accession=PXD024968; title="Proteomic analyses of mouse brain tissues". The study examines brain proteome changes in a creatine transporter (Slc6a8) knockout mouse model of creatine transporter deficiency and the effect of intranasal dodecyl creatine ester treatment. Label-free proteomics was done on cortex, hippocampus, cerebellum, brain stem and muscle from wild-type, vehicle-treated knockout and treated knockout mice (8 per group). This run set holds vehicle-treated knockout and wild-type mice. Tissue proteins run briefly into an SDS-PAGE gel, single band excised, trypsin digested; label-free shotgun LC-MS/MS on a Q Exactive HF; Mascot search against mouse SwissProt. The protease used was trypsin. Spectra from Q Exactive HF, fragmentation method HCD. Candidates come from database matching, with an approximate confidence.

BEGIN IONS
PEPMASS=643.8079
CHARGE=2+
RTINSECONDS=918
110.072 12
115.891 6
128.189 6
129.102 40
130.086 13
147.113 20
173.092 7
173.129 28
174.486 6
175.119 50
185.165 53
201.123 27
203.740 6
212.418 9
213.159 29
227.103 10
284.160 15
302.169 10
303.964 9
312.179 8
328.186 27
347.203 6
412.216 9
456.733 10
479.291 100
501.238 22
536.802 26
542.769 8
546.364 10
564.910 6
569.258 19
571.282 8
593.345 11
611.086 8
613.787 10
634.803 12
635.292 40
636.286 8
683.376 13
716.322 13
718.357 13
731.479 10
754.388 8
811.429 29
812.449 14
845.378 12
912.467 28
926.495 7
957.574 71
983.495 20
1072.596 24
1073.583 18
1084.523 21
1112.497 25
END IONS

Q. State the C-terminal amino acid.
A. Arginine [R].

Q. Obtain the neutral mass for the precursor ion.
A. The expression (m/z − 1.00728) × 2 evaluates to 1285.601 Da.

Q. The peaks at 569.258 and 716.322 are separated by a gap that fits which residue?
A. The gap comes to 147.064. The residue that fits is phenylalanine (F), residue mass 147.068.

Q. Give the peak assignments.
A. 175.119 y1 | 312.179 y2 | 569.258 y4 | 716.322 y5 | 845.378 y6 | 501.238 y7++ | 571.282 b5 | 718.357 b6 | 1112.497 b9 | 129.102 a2 | 634.803 prec-H2O++ | 635.292 prec-NH3++ | 110.072 Imm-H

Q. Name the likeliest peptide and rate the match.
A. VGEREFPC[+57.0215]HR (confident, 99%)
Likely also present: VLDPEGKGTIKK (2+), giving 147.113 y1 | 213.159 b2 | 328.186 b3 | 546.364 y5 | 731.479 y7 | 957.574 y9 | 1072.596 y10